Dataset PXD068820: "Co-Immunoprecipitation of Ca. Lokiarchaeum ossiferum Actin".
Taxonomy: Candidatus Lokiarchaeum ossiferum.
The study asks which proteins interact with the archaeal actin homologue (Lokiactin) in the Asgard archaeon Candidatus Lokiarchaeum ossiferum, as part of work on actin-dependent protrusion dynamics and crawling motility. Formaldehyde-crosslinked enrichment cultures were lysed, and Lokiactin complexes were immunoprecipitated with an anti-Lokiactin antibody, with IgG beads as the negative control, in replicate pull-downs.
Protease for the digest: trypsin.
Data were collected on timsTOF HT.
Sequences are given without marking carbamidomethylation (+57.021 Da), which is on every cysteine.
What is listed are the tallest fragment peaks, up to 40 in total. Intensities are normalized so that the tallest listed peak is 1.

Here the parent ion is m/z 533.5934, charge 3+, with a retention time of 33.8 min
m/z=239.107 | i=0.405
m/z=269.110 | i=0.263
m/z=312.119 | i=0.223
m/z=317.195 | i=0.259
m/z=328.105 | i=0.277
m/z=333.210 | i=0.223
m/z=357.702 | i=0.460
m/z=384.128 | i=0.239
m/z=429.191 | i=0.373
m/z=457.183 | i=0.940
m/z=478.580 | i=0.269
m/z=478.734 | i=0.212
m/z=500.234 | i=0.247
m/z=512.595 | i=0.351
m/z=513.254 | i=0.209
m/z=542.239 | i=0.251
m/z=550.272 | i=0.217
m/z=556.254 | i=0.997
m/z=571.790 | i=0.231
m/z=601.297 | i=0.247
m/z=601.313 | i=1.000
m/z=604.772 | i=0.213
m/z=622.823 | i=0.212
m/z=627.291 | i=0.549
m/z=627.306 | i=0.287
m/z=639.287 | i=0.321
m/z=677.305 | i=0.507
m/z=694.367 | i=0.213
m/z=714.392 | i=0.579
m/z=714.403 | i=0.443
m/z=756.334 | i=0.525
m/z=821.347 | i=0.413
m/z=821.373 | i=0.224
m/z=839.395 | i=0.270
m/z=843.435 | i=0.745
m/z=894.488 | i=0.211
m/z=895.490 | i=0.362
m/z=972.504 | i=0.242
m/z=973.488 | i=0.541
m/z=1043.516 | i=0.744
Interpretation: THM(ox)AVAEELMHSVK, probability 98%
Mods: oxidation on M3 | Explained intensity: 54% | From protein: Uncharacterized protein (NEF87_004051, A0ABY6HWK5) | Location: 386-399 | Neutral mass: 1597.758 Da | Order taken from the database: T1-A4, M10-H11, V13-K14
Peak identities: 601.313: y5, 556.254: b5, 457.183: b4, 843.435: y7, 1043.516: y9, 714.392: y6, 627.291: b6, 756.334: b7, 677.305: b12++, 357.702: y6++, 429.191: a4, 571.790: y10++, 821.373: b8-CH4SO, 333.210: y3, 513.254: y9-H2O++